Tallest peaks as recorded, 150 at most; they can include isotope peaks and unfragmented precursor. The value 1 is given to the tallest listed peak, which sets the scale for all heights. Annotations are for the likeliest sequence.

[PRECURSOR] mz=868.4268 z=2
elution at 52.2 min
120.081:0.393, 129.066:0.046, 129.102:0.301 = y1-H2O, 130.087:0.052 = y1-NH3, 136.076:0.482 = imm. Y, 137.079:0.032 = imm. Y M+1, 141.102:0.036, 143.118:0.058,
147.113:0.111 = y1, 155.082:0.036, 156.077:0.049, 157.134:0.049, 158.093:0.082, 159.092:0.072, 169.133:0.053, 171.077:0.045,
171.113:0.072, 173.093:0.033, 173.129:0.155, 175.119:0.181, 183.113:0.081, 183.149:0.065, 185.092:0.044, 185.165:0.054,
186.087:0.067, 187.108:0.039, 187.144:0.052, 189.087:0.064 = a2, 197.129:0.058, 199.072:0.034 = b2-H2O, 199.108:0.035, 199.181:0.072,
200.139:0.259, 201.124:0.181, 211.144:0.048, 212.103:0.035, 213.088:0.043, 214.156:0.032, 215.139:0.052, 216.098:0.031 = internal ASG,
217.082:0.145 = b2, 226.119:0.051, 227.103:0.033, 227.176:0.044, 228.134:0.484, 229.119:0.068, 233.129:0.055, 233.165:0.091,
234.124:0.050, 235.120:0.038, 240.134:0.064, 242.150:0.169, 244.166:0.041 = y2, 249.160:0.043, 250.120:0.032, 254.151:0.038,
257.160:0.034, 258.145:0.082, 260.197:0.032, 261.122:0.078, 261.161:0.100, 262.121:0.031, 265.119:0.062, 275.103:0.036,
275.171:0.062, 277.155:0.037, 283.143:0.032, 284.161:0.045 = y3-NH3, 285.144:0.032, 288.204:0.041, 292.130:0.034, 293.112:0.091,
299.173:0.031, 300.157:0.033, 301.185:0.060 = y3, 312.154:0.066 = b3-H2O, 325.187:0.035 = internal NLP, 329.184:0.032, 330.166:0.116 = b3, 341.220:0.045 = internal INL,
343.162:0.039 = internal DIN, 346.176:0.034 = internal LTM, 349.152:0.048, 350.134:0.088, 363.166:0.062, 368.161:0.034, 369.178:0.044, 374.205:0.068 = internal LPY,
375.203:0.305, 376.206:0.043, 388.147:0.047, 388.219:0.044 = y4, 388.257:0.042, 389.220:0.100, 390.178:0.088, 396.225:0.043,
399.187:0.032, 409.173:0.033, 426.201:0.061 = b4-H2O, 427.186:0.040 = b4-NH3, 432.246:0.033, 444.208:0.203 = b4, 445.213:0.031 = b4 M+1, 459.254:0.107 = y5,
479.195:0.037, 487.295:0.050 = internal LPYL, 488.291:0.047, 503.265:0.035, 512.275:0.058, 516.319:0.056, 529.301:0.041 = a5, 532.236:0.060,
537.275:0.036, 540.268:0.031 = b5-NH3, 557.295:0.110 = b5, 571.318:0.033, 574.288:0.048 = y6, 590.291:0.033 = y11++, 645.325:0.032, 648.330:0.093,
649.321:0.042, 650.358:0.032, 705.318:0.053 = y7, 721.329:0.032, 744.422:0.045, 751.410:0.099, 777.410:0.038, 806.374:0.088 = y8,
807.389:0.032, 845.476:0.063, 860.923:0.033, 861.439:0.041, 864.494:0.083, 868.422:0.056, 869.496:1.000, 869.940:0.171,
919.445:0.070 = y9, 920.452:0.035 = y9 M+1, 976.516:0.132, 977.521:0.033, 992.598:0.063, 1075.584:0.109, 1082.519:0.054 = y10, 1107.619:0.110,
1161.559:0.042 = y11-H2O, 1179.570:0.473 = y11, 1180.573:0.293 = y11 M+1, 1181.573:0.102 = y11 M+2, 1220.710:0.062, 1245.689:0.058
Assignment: TDINLPYLTMDASGPK
Confidence: 90%
Formula: C76H122N18O26S
Precursor error: -6.2 ppm
Cleavages seen: 14 of 15
Species: Mus musculus
Observed mass: 1734.839 Da
Cleavage: one end was not made by the enzyme
Order taken from the database: T1-D2

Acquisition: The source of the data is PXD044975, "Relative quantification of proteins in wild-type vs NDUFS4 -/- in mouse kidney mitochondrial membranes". This one is from Mus musculus. Recorded for this sample: material: kidney mitochondrial membranes; genotype: wild type; health: healthy; time: age 4-5 weeks. Digestion: trypsin. The instrument was Q Exactive HF, and the fragmentation method was HCD.